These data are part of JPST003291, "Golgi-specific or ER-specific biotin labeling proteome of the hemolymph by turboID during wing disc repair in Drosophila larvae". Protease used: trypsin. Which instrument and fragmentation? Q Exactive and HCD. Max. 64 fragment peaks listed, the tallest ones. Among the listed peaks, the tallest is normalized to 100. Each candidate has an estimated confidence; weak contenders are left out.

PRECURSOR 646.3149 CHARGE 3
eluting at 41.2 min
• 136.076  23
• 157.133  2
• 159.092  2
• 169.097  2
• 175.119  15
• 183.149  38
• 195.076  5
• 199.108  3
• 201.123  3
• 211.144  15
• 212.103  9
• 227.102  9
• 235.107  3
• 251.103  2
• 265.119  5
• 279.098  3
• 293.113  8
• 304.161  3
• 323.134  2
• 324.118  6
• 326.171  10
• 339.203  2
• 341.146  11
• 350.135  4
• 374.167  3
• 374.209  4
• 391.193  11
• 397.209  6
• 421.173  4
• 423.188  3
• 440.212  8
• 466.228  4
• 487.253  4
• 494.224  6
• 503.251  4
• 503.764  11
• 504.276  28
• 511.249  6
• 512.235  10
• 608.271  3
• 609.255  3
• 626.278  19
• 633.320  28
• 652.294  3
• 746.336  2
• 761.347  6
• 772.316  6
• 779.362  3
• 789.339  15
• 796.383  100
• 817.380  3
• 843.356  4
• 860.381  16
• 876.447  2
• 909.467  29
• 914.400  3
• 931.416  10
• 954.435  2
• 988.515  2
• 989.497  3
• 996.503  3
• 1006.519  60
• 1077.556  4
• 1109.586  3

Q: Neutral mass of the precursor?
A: Take the m/z, subtract 1.00728, multiply what remains by 3, and you get 1935.923 Da.

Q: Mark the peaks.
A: 175.119 y1, 304.161 y2, 391.193 y3, 504.276 y4, 633.320 y5, 796.383 y6, 909.467 y7, 1006.519 y8, 503.764 y8^2+, 1077.556 y9, 212.103 b2, 341.146 b3, 440.212 b4, 511.249 b5, 626.278 b6, 789.339 b7, 860.381 b8, 931.416 b9, 374.167 y3-NH3, 487.253 y4-NH3, 779.362 y6-NH3, 988.515 y8-H2O, 989.497 y8-NH3, 195.076 b2-NH3, 323.134 b3-H2O, 324.118 b3-NH3, 423.188 b4-NH3, 494.224 b5-NH3, 608.271 b6-H2O, 609.255 b6-NH3, 772.316 b7-NH3, 843.356 b8-NH3, 761.347 a7, 169.097 AP internal, 183.149 PI-CO internal, 199.108 PE-CO internal, 201.123 LS internal, 211.144 PI internal, 227.102 PE internal, 235.107 YA internal, 251.103 DY-CO internal, 265.119 YE-CO internal, 279.098 DY internal, 293.113 YE internal, 326.171 PEV internal, 350.135 ADY internal, 374.209 PIY internal, 397.209 PEVA internal, 421.173 ADYA internal, 503.251 PIYE internal, 512.235 PEVAD internal, 136.076 immonium Y

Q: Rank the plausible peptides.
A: NPEVADYAAPIYELSER
Reliability: 99%

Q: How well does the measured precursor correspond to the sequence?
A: The m/z should be 646.3144 in theory, so the error is +0.7 ppm.

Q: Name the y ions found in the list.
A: y1, y2, y3, y4, y5, y6, y7, y8 and y9.

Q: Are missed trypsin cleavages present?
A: No missed cleavages.